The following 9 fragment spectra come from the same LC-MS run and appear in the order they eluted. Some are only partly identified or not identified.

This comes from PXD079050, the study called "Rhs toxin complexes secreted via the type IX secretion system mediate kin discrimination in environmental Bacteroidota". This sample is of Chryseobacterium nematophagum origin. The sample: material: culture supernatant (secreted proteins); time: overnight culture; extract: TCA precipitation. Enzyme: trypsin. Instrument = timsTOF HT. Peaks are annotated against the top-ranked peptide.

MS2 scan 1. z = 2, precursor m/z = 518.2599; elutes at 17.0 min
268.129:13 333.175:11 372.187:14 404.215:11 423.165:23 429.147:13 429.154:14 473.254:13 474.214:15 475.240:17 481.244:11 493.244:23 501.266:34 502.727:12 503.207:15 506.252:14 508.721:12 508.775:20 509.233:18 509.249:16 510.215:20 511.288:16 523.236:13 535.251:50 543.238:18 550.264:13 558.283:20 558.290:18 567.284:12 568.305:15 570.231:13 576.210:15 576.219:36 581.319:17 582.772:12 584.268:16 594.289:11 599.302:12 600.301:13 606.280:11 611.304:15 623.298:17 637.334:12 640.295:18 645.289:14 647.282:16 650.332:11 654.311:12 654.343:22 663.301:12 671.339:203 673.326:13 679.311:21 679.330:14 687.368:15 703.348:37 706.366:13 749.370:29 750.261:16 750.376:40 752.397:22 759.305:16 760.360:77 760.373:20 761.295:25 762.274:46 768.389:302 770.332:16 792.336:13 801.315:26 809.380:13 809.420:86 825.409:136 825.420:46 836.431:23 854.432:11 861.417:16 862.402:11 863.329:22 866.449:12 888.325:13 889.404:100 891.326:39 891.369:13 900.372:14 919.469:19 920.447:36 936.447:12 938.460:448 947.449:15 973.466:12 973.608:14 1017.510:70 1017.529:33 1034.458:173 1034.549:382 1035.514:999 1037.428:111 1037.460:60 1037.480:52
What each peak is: no assignments
Candidate sequences: no confident match

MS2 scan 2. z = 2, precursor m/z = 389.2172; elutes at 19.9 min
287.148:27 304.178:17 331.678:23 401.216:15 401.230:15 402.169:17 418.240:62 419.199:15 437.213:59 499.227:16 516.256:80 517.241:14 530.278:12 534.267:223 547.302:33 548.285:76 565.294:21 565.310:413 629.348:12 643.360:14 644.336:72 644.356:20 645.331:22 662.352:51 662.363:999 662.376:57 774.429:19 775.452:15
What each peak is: no assignments
Candidate sequences: no peptide assigned

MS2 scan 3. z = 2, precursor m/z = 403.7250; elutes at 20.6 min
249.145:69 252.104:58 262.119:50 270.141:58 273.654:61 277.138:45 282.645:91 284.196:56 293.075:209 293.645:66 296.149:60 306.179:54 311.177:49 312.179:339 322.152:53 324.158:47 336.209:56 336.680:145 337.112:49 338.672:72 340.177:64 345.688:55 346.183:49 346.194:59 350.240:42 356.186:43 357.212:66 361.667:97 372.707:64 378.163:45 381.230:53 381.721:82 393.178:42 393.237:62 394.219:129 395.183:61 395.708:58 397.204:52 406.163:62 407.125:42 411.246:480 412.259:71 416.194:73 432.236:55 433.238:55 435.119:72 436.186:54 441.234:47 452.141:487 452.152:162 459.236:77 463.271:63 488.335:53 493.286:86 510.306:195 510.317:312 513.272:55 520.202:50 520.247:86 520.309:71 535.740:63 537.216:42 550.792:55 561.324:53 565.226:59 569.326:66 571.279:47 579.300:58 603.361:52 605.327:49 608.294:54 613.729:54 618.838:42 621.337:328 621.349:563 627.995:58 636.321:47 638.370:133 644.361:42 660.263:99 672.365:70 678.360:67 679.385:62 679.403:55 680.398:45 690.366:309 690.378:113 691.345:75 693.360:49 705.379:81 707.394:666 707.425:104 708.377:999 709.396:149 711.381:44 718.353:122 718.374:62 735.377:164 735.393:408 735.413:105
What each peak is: no assignments
Candidate sequences: unassigned

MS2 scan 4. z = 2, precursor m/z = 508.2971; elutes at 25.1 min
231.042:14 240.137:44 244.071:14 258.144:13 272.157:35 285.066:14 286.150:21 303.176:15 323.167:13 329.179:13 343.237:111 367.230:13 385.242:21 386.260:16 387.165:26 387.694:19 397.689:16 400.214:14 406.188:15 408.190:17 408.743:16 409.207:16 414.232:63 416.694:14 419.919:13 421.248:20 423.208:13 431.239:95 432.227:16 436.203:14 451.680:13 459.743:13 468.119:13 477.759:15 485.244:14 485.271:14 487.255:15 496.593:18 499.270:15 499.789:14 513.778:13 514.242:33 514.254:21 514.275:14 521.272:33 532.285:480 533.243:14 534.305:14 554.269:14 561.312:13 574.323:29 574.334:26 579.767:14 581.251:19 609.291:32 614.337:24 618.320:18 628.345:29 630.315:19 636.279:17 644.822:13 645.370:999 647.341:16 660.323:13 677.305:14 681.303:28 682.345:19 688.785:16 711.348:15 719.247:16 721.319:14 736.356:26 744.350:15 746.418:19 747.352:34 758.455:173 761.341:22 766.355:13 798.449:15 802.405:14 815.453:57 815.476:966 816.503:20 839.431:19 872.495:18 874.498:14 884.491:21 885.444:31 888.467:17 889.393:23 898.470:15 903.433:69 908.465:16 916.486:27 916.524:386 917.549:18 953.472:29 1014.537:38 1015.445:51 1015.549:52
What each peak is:
y4 532.285
y5 645.370
y6 758.455
y7 815.476
b3 258.144
b8²⁺ 421.248
y4-H2O 514.275
y5-NH3 628.345
y7-NH3 798.449
b3-H2O 240.137
parent-NH3²⁺ 499.789
Candidate sequences:
- SIGLIDNKR (prob. 0.70)

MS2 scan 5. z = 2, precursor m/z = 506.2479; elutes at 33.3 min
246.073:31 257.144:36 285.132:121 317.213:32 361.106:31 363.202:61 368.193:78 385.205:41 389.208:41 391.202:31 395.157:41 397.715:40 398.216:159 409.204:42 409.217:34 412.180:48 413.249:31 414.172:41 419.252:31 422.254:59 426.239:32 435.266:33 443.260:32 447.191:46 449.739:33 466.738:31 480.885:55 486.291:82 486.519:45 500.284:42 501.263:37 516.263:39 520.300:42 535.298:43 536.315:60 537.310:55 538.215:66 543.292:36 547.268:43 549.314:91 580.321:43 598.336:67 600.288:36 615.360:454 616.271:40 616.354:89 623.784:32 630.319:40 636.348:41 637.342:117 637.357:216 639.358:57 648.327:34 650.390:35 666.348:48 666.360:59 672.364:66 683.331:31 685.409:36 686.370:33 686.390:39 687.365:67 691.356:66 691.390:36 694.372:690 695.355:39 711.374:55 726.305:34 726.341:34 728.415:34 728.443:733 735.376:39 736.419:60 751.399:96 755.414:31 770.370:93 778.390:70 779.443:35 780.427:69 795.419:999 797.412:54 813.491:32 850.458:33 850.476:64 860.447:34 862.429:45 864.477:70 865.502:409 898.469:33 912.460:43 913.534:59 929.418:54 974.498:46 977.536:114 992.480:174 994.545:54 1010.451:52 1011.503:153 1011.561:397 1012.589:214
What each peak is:
y3 435.266
y5 637.342
y6 694.372
y7 795.419
y7²⁺ 398.216
y7-NH3 778.390
y7-H2O²⁺ 389.208
Candidate sequences:
- SETGMAFIR (prob. 0.30)

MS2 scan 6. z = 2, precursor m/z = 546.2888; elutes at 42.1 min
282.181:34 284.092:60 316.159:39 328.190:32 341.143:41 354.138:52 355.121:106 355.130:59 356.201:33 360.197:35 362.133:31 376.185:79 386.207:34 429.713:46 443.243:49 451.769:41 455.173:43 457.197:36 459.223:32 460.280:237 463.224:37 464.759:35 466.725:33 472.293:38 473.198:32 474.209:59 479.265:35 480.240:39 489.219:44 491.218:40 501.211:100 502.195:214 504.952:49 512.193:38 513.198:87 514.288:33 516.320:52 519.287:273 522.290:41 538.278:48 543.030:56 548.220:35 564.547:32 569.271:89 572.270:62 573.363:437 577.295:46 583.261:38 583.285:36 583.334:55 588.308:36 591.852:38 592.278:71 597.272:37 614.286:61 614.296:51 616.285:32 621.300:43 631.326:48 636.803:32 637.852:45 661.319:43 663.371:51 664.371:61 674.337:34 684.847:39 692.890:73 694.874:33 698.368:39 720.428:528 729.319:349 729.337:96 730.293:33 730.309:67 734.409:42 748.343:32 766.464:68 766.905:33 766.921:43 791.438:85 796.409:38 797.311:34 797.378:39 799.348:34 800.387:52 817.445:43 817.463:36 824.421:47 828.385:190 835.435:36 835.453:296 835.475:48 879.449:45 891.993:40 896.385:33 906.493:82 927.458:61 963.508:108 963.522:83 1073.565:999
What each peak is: no assignments
Candidate sequences: none found

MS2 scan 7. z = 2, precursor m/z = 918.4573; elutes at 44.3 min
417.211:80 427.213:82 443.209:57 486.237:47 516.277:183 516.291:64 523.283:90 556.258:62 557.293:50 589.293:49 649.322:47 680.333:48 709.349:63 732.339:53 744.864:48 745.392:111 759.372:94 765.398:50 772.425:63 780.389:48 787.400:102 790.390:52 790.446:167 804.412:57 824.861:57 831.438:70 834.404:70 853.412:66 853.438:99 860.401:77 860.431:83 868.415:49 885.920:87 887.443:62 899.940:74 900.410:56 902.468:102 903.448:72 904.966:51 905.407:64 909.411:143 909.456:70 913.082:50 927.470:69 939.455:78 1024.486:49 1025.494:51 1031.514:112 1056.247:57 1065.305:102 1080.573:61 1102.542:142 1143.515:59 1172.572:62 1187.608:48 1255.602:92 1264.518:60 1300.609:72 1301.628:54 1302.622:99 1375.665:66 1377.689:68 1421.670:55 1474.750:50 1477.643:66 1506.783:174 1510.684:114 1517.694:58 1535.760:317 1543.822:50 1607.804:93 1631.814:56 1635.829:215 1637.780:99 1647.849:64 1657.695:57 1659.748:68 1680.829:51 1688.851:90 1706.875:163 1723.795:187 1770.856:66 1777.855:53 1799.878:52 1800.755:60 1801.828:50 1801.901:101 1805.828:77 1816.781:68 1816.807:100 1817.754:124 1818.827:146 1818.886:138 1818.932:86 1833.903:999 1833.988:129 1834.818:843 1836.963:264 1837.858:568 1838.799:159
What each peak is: no assignments
Candidate sequences: no confident match

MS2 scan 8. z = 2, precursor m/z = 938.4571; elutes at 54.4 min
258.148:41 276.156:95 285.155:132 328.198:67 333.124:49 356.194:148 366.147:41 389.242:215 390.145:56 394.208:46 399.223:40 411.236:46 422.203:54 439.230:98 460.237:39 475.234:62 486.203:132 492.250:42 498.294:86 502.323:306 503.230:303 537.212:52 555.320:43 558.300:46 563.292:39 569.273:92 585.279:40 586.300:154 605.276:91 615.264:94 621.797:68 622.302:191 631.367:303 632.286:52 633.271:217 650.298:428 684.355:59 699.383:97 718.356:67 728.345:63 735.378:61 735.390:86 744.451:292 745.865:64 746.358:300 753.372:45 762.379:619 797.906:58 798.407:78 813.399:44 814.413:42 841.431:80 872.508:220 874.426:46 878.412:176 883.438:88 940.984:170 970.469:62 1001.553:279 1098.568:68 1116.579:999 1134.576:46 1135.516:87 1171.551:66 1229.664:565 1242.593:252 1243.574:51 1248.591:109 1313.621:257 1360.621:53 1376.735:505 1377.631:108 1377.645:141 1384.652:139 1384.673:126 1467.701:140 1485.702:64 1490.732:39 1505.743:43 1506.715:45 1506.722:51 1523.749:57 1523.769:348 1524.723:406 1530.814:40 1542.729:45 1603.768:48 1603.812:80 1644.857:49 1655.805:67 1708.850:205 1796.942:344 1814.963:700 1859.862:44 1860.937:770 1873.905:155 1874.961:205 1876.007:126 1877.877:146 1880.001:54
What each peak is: no assignments
Candidate sequences: unidentified

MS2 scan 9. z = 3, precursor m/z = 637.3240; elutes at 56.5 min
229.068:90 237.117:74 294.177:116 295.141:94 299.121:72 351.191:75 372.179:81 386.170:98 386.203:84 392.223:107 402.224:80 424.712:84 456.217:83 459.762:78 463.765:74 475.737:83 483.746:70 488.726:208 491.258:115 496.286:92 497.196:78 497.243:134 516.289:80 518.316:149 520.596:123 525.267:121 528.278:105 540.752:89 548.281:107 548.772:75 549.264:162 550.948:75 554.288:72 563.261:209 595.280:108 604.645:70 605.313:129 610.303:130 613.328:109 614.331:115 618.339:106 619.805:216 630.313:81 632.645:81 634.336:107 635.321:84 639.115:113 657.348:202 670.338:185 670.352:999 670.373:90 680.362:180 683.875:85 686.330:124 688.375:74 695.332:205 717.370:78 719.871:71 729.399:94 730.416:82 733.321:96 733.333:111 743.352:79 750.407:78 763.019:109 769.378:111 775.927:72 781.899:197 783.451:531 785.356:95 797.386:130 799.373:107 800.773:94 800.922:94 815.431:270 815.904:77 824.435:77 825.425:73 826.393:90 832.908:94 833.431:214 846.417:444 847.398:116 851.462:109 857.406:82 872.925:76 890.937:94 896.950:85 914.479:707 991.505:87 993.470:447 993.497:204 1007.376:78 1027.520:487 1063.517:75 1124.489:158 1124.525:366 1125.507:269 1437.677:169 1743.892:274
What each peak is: no assignments
Candidate sequences: unassigned